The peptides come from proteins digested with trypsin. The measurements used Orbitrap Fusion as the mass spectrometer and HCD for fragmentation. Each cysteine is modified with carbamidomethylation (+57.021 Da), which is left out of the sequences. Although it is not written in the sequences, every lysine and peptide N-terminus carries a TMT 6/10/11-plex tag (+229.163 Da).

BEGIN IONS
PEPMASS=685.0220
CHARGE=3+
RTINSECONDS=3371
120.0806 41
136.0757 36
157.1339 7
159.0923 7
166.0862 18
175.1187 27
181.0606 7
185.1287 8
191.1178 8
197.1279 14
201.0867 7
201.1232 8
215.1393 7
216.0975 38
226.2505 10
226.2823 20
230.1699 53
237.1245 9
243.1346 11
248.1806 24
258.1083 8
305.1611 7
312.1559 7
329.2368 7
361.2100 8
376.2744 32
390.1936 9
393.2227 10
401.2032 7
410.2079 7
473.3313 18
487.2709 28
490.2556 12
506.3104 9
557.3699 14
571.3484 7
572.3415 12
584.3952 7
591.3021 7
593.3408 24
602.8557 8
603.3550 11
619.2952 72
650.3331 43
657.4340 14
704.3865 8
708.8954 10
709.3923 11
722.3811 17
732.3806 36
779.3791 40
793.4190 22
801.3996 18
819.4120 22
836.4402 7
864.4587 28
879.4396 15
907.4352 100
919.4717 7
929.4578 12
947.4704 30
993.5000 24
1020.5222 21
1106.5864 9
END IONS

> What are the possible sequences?
  MEEISQLEAAESIAFR [very high]

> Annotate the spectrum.
- y1, 175.1187
- y3, 393.2227
- y4, 506.3104
- y5, 593.3408
- y6, 722.3811
- y7, 793.4190
- y8, 864.4587
- y9, 993.5000
- y10, 1106.5864
- b1, 361.2100
- b2, 490.2556
- b3, 619.2952
- b4, 732.3806
- b5, 819.4120
- b6, 947.4704
- y2-NH3, 305.1611
- b5-H2O, 801.3996
- b6-H2O, 929.4578
- a3, 591.3021
- a4, 704.3865
- a6, 919.4717
- internal-AESI, 401.2032
- immonium F, 120.0806
- tag ion, 230.1699

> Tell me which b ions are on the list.
b1, b2, b3, b4, b5 and b6.

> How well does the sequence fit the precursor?
Calc. m/z 685.0206, error +2.0 ppm.